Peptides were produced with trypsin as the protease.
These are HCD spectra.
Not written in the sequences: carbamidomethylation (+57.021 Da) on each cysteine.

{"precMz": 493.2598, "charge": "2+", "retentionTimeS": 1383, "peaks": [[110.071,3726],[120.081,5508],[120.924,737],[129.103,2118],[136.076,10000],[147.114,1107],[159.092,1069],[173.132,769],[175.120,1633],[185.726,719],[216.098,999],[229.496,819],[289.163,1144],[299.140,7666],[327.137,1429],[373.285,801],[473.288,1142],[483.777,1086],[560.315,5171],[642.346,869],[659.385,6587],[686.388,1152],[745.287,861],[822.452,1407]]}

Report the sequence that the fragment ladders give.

The precursor has m/z 493.2598 and charge 2+, which gives a neutral mass of 984.505 Da.

Take water plus a proton (19.018) as the start and read the y series from the C-terminus:
y1 175.120: +156.102 = R
y2 289.163: +114.043 = N
y4 473.288: +184.125 = perhaps A + L/I (order unknown)
y5 560.315: +87.027 = S
y6 659.385: +99.070 = V
y7 822.452: +163.067 = Y
MH+ - last y ion: 163.06 = Y

Together the steps give YYVS<184.125>NR, with each open stretch written as its mass.

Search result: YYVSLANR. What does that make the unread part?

LA weighs 184.121, for the gap of 184.125.
Its calculated mass is 984.503 Da, and the precursor gives 984.505.

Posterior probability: 0.99
Identified fragments: 136.076 Y immonium, 299.140 a_2, 659.385 y_6, 560.315 y_5, 175.120 y_1, 327.137 b_2, 822.452 y_7, 289.163 y_2, 473.288 y_4